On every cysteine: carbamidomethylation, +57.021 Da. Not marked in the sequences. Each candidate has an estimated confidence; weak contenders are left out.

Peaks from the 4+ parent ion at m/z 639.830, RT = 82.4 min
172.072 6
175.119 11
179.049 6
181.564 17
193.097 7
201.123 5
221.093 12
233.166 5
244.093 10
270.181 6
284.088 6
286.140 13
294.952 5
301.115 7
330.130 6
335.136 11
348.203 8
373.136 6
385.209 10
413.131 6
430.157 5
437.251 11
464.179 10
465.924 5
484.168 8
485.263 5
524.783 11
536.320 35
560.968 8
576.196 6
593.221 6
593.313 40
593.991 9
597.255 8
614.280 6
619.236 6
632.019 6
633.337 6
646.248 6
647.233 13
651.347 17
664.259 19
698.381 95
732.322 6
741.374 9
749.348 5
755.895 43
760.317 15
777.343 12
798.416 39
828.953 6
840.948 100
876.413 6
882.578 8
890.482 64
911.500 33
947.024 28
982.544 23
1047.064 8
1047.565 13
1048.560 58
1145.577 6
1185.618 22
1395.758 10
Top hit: YGNEEALVK[Acetyl]DPIHHLFDVYVR - confident
Modified residues: acetylation on K9
Formula: C118H174N30O34
Intensity explained: 88%
Bond coverage: 17 of 20
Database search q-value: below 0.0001
Protein match: Arginine--tRNA ligase, cytoplasmic (YDR341C, Q05506)
Position in protein: 206-226
Protein's organism: Saccharomyces cerevisiae
Observed mass: 2555.291 Da
Residues the ladder does not order: Y1-G2, P11-I12, Y19-V20
Interpreted peaks:
internal GN	172.072
y1	175.119
a2	193.097
b2	221.093
internal NE	244.093
internal VK[Acetyl]	270.181
internal K[Acetyl]D	286.140
internal GNE	301.115
internal EEA	330.130
b3	335.136
internal PIH	348.203
internal NEE	373.136
internal VK[Acetyl]D	385.209
internal GNEE	430.157
y3	437.251
b4	464.179
y11^3	465.924
internal PIHH	485.263
y8^2	524.783
y4	536.320
y13^3	560.968
b5-17	576.196
b5	593.221
y9^2	593.313
y14^3	593.991
y5-18	633.337
b6-18	646.248
b6-17	647.233
y5	651.347
b6	664.259
y11^2	698.381
a7	749.348
y12^2	755.895
b7-17	760.317
b7	777.343
y6	798.416
y13^2	840.948
b8	876.413
y14^2	890.482
y7	911.500
y15^2	947.024
y16^2	982.544
y17^2	1047.064
y17^2 M+1	1047.565
y8	1048.560
y9	1185.618
y11	1395.758

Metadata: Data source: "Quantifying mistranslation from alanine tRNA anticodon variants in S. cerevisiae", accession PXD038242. The biological source of the sample is Saccharomyces cerevisiae. Sample details: material: cells; medium: medium lacking leucine and uracil. The proteins were cleaved with trypsin. Instrument: Orbitrap Eclipse, HCD.